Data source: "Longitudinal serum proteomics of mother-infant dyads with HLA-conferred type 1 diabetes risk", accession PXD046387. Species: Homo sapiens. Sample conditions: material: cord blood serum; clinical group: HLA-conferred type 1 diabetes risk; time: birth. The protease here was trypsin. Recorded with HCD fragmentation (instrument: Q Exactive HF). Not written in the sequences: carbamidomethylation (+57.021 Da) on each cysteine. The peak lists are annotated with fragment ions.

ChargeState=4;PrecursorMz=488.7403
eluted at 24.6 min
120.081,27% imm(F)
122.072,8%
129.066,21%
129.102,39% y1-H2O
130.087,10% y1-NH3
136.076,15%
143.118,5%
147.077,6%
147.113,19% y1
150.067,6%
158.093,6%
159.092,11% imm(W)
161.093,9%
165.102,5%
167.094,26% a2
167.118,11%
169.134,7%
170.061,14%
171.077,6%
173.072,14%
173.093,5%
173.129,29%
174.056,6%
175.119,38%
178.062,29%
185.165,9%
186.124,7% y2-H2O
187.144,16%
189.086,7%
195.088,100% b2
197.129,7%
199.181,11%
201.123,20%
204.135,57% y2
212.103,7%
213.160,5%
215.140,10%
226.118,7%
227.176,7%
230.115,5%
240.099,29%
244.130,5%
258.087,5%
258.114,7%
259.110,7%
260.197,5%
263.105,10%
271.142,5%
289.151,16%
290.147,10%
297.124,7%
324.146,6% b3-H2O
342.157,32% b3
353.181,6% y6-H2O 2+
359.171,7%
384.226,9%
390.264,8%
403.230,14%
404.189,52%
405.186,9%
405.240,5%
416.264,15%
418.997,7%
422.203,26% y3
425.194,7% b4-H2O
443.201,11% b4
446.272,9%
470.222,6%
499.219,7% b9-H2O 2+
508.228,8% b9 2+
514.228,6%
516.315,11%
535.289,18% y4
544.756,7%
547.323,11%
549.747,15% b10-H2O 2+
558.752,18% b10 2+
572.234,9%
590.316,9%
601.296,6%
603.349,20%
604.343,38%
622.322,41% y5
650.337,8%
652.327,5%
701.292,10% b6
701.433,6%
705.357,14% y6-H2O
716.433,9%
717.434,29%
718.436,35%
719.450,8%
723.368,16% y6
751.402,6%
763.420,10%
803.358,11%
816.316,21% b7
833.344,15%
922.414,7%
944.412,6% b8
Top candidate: GHFTEEDKATITSLW[Dioxidation]GK
How sure: 90%
Lower-ranked matches: n/a
Modifications: dioxidation on W15
Molecular formula: C86H130N22O30
Monoisotopic mass: 1950.9323 Da
Precursor mass error: -0.1 ppm
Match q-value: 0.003
Precursor neutral mass: 1950.932 Da